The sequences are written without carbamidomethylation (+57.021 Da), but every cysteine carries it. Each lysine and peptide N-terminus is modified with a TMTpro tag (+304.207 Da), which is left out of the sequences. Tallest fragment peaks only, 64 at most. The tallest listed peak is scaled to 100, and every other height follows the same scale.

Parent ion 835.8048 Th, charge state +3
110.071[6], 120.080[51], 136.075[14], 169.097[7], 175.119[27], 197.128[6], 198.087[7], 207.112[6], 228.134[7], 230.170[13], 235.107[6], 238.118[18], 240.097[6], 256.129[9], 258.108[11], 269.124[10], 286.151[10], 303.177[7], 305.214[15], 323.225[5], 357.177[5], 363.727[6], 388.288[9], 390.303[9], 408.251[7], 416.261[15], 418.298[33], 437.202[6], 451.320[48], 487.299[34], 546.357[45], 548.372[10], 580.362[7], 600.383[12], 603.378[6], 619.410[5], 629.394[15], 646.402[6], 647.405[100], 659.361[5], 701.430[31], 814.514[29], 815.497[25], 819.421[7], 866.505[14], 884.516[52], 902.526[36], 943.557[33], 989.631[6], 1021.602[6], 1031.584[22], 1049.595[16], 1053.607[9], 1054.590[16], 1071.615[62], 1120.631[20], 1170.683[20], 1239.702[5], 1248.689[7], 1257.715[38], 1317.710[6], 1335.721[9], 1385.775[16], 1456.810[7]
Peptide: LQTPASFAQSVQELTIALQR
Estimated confidence: 99%
Alternative assignments: none
PTMs: only the fixed ones; Monoisotopic mass: 2504.3923 Da; Precursor mass error: +0.1 ppm; Explained intensity: 82%; Cleavages seen: 18 of 19; Species: Mus musculus; Measured neutral mass: 2504.393 Da
Peak annotations:
y1: 175.119
y2: 303.177
y3: 416.261
y4: 487.299
y5: 600.383
y6: 701.430
y7: 814.514
y8: 943.557
y9: 1071.615
y10: 1170.683
y11: 1257.715
y12: 1385.775
y13: 1456.810
b1: 418.298
b2: 546.357
b3: 647.405
b5: 815.497
b6: 902.526
b7: 1049.595
b8: 1120.631
b9: 1248.689
b10: 1335.721
y2-NH3: 286.151
y9-H2O: 1053.607
y9-NH3: 1054.590
y11-H2O: 1239.702
b3-H2O: 629.394
b6-H2O: 884.516
b7-H2O: 1031.584
b10-H2O: 1317.710
a1: 390.303
a3: 619.410
a7: 1021.602
int PA: 169.097
int SF-CO: 207.112
int VQ: 228.134
int SF: 235.107
int PAS-H2O: 238.118
int QE-H2O: 240.097
int PAS: 256.129
int QE: 258.108
int VQE: 357.177
F immonium: 120.080
tag ion: 305.214

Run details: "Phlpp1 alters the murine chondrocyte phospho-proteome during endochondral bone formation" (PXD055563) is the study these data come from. The sample was sourced from Mus musculus. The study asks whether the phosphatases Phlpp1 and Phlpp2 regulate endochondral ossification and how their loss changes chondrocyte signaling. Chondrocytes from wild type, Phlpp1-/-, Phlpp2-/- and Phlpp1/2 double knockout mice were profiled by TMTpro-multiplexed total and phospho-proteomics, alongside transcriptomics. Sample details: material: chondrocytes; extract: total protein (unenriched); fraction: 07. Digestion: trypsin. Note that the instrument was Orbitrap Fusion Lumos.